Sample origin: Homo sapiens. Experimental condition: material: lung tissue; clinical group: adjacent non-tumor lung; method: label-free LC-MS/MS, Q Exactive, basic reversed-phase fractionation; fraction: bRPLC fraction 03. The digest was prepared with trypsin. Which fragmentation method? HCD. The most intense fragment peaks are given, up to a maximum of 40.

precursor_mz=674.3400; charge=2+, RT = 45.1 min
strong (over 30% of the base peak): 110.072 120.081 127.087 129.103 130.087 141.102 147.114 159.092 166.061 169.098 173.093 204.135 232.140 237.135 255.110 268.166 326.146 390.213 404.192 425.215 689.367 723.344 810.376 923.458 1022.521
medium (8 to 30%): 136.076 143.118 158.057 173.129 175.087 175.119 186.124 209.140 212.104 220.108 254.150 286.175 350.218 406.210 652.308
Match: [+43.0058]-NPAVLSAASFDGR (probable, 90%)
Modified residues: carbamylation on the N-terminus; Monoisotopic mass: 1346.6579 Da; Precursor mass error: +5.6 ppm; Neutral mass: 1346.665 Da; Residues the ladder does not order: A8-D11
Assigned peaks:
| m/z | ion |
|---|---|
| 175.119 | y1 +R |
| 232.140 | y2 +G |
| 652.308 | y6 |
| 723.344 | y7 +A |
| 810.376 | y8 +S |
| 923.458 | y9 +L |
| 1022.521 | y10 +V |
| 158.057 | b1 +[+43.0058]-N |
| 255.110 | b2 +P |
| 326.146 | b3 +A |
| 425.215 | b4 +V |
| 268.166 | internal PAV |
| 120.081 | immonium F |